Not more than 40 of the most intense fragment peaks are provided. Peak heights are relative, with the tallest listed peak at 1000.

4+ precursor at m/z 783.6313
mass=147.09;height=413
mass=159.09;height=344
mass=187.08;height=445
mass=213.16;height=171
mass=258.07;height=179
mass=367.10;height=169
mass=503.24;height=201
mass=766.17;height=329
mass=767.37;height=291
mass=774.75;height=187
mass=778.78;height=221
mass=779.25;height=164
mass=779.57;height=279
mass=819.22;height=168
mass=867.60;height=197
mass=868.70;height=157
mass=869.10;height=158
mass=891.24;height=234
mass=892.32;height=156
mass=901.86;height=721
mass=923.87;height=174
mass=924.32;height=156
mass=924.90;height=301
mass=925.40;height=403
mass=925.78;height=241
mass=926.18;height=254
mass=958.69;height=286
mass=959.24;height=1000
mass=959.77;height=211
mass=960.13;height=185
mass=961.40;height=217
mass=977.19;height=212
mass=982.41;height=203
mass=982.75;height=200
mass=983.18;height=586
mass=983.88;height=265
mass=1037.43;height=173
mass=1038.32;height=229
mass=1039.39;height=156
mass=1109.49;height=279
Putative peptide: DAATAVEQEKEILLEM[Oxidation]IHSIQNSQDM[Oxidation]R (probable, 90%)
Elemental formula: C129H215N37O49S2
Theoretical neutral mass: 3130.4911 Da
Precursor error: +1.6 ppm
Explained intensity: 41%
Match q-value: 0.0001
Organism: Mus musculus
Neutral mass: 3130.496 Da
Explained peaks:
mass=147.09;height=413 [?]
mass=159.09;height=344 [a2]
mass=187.08;height=445 [b2]
mass=213.16;height=171 [?]
mass=258.07;height=179 [b3]
mass=367.10;height=169 [?]
mass=503.24;height=201 [?]
mass=766.17;height=329 [y6]
mass=767.37;height=291 [?]
mass=774.75;height=187 [?]
mass=778.78;height=221 [?]
mass=779.25;height=164 [prec-H2O^4]
mass=779.57;height=279 [?]
mass=819.22;height=168 [?]
mass=867.60;height=197 [y14^2]
mass=868.70;height=157 [?]
mass=869.10;height=158 [?]
mass=891.24;height=234 [?]
mass=892.32;height=156 [?]
mass=901.86;height=721 [y22^3]
mass=923.87;height=174 [y15^2]
mass=924.32;height=156 [?]
mass=924.90;height=301 [?]
mass=925.40;height=403 [y23^3]
mass=925.78;height=241 [?]
mass=926.18;height=254 [?]
mass=958.69;height=286 [?]
mass=959.24;height=1000 [y24^3]
mass=959.77;height=211 [?]
mass=960.13;height=185 [?]
mass=961.40;height=217 [?]
mass=977.19;height=212 [?]
mass=982.41;height=203 [?]
mass=982.75;height=200 [y25^3]
mass=983.18;height=586 [?]
mass=983.88;height=265 [?]
mass=1037.43;height=173 [?]
mass=1038.32;height=229 [?]
mass=1039.39;height=156 [?]
mass=1109.49;height=279 [y18^2]

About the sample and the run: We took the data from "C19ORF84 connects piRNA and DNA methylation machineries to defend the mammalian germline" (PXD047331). The sample derives from Mus musculus. Proteins were cut into peptides with trypsin. Fragmentation by HCD; spectra measured on Orbitrap Fusion Lumos. Fragment m/z values are accurate only to about 0.5.